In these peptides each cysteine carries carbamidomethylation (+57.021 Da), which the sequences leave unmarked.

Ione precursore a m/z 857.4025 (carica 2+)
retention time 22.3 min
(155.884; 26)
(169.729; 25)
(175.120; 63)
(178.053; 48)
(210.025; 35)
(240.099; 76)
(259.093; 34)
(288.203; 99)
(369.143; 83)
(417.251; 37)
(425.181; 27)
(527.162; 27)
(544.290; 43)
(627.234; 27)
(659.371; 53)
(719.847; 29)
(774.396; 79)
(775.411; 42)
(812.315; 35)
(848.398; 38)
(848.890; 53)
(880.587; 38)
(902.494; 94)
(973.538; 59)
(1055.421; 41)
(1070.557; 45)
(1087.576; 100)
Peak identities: 175.120: y1, 288.203: y2, 417.251: y3, 659.371: y5, 774.396: y6, 902.494: y7, 973.538: y8, 1087.576: y9, 544.290: y9++, 240.099: b2, 369.143: b3, 627.234: b5, 812.315: b7, 1055.421: b9, 1070.557: y9-NH3, 848.398: p-H2O++, 848.890: p-NH3++, 259.093: internal EE
Likeliest peptide: (-17.03)-QQEEENAKDIEEIR (prob. 99%)
PTMs: cyclisation to pyroglutamate on the N-terminus
Elemental formula: C70H112N20O30
Calculated monoisotopic mass: 1712.7853 Da
Error: +3.0 ppm
Matched intensity: 78%
Cleavages seen: 10 of 13
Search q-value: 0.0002
Measured neutral mass: 1712.790 Da

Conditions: Sample conditions: organism: Plasmodium falciparum; strain: NF54; extract: streptavidin pull-down of biotinylated proteins; method: nanoLC-MS/MS Orbitrap Exploris 480 DDA positive mode. The digesting enzyme was trypsin. Ions fragmented via HCD.